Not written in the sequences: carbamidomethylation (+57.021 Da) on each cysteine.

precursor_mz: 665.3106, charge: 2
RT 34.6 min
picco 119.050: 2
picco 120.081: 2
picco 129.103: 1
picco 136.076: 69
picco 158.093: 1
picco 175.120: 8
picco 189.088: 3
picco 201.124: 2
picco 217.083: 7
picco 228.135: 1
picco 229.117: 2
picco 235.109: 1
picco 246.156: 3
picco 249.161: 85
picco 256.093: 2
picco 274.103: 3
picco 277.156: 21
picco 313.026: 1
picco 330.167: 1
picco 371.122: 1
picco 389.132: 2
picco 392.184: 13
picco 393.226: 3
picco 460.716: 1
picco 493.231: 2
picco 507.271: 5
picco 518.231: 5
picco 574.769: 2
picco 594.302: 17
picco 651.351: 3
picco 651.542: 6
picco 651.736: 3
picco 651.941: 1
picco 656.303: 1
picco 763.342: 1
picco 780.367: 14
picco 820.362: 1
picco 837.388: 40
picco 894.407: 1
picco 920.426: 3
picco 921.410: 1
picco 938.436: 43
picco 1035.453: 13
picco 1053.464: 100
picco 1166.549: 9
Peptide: YLDTGDASNFAR
Assignment confidence: firm
Runners-up: nothing close
Theoretical neutral mass: 1328.5997 Da
Error: +5.2 ppm
Explained intensity: 95%
Protein match: Pancreatic triacylglycerol lipase (PNLIP, P16233)
Protein's organism: Homo sapiens
Order not shown by the fragments: D6-A7
Peak assignments: imm F (120.081), imm Y (136.076), y1-NH3 (158.093), y1 (175.120), int DT-CO (189.088), int LD-CO (201.124), int DT (217.083), int LD (229.117), y2 (246.156), a2 (249.161), int DTG-H2O (256.093), int DTG (274.103), b2 (277.156), int LDT (330.167), int DTGD (389.132), b3 (392.184), y3 (393.226), y9-H2O²⁺ (460.716), b4 (493.231), y4 (507.271), y10-H2O²⁺ (518.231), y11-H2O²⁺ (574.769), y5 (594.302), parent-H2O²⁺ (656.303), y7-NH3 (763.342), y7 (780.367), y8-NH3 (820.362), y8 (837.388), y9-H2O (920.426), y9-NH3 (921.410), y9 (938.436), y10-H2O (1035.453), y10 (1053.464), y11 (1166.549)

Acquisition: Source species: Homo sapiens. The data were collected using HCD fragmentation.